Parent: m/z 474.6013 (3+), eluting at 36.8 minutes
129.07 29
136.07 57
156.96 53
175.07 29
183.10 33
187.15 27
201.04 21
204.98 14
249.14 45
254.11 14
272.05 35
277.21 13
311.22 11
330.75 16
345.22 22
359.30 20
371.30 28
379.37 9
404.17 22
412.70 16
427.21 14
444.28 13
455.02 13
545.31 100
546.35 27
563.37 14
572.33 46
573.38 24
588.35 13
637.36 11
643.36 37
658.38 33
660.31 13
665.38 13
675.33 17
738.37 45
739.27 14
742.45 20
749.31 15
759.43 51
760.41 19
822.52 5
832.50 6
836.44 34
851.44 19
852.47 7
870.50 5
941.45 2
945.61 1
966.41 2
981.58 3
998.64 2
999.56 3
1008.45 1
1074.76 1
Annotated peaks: 136.07 is Y immonium; 175.07 is y1; 249.14 is a2; 277.21 is b2; 404.17 is y3; 427.21 is y8-NH3²⁺ or y8-H2O²⁺; 572.33 is y5; 643.36 is y6; 742.45 is y7; 822.52 is a8; 832.50 is b8-H2O; 870.50 is y8; 941.45 is y9; 981.58 is y10-NH3; 998.64 is y10
Peptide candidates: {"YIFGAQVAPATKR": "99%"}
Molecular formula: C66H104N18O17 | Calculated monoisotopic mass: 1420.7827 Da | Mass error: -0.4 ppm | Intensity explained: 26% | Bond coverage: 9 of 12 | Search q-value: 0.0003 | Protein match: Protocadherin 9 (Pcdh9, F8VPK8) | Location: 289-301 | Protein's organism: Mus musculus

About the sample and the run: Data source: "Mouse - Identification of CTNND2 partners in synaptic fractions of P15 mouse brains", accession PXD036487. Material from Mus musculus was analysed. Sample details: strain: Swiss; material: brain synaptic membrane fraction; time: postnatal day 15. Protease used: trypsin. Recorded with HCD fragmentation (instrument: Orbitrap Fusion). MS2 resolution: low (0.5 m/z tolerance).